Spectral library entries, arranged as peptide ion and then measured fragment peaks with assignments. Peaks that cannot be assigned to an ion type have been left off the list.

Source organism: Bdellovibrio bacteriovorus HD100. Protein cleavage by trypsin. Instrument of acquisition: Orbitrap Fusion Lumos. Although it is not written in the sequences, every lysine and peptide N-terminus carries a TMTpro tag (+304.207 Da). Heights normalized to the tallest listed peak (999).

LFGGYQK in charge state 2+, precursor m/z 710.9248
305.214	574	intact tag
390.303	431	a1
418.297	999	b1
451.319	833	y1
537.373	116	a2
562.357	115	y2-NH3
565.366	391	b2
579.378	323	y2
622.389	218	b3
679.406	280	b4
742.442	135	y3
799.463	199	y4
814.478	175	a5
842.477	401	b5
856.482	519	y5
970.531	345	b6
1003.548	659	y6
Assignment confidence: 99%

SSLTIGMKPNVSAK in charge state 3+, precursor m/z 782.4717
305.214	194	intact tag
392.246	162	b1
451.319	273	y1
479.278	104	b2
522.356	183	y2
564.364	53	a3
592.362	194	b3
609.389	438	y3
621.371	100	internal GMK
675.399	71	b4-H2O
676.431	115	y7 2+
693.410	324	b4
708.457	105	y4
713.932	755	b8 2+
770.461	186	y9 2+
776.800	100	p-NH3 3+
788.485	117	b5-H2O
806.493	232	b5
819.479	185	b10 2+
822.499	79	y5
827.006	64	y10 2+
863.515	194	b6
869.014	141	b11 2+
877.525	66	y11 2+
912.531	98	b12 2+
919.552	999	y6
934.061	42	y12 2+
948.047	68	b13 2+
966.561	46	a7
977.591	50	y13 2+
994.555	210	b7
1351.858	46	y7
1426.859	75	b8
1539.922	103	y9
Assignment confidence: 99%

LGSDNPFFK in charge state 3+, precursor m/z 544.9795
217.133	164	internal PF-CO
245.127	43	internal PF
305.214	139	intact tag
390.303	44	a1
418.297	239	b1
421.755	51	y4 2+
451.319	738	y1
475.318	118	b2
562.351	134	b3
598.387	741	y2
677.379	395	b4
745.457	160	y3
763.426	116	a5
774.392	100	b5-NH3
791.420	999	b5
Assignment confidence: 99%